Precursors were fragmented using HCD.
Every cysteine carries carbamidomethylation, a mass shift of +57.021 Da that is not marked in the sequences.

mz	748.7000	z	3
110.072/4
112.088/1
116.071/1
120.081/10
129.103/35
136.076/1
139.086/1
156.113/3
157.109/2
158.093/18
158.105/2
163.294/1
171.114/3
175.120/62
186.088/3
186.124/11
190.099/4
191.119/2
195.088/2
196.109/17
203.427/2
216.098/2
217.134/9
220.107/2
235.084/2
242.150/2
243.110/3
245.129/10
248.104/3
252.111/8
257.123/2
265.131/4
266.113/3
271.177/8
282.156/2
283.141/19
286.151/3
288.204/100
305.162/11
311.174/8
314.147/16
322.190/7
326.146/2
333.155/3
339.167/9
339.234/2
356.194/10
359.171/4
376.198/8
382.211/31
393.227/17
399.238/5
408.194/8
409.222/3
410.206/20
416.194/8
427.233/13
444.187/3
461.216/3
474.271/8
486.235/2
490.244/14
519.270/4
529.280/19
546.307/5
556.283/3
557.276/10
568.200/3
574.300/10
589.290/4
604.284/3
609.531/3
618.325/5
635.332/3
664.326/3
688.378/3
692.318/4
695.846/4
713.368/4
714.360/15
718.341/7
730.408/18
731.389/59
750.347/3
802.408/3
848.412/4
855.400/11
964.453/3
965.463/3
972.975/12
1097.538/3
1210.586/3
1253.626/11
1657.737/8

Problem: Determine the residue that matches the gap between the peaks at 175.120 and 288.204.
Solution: The spacing of 113.084 matches leucine or isoleucine (L/I), whose residue mass is 113.084.

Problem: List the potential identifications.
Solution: NGKPFYFHGVNKHEDADIR, probability 0.90

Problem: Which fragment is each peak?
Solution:
mz,ion
288.204,y2
175.120,y1
283.141,b3-NH3
158.093,y1-NH3
972.975,y16++
1253.626,y11
855.400,y7
120.081,immonium F
271.177,y2-NH3
408.194,internal-PFY
474.271,y4
718.341,y6
399.238,internal-GVNK
110.072,immonium H
589.290,y5
695.846,y12++
692.318,internal-PFYFH
1097.538,y9
964.453,y16-NH3++
157.109,y1-H2O
282.156,b3-H2O
136.076,immonium Y
112.088,immonium R-NH3

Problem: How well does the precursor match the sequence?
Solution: Compared with the calculated m/z (748.7030), the error amounts to -4.0 ppm.

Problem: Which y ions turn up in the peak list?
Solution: y1, y2, y4, y5, y6, y7, y9, y11, y12 and y16.

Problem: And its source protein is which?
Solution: Beta-glucuronidase (GUSB, P08236), residues 339 to 357.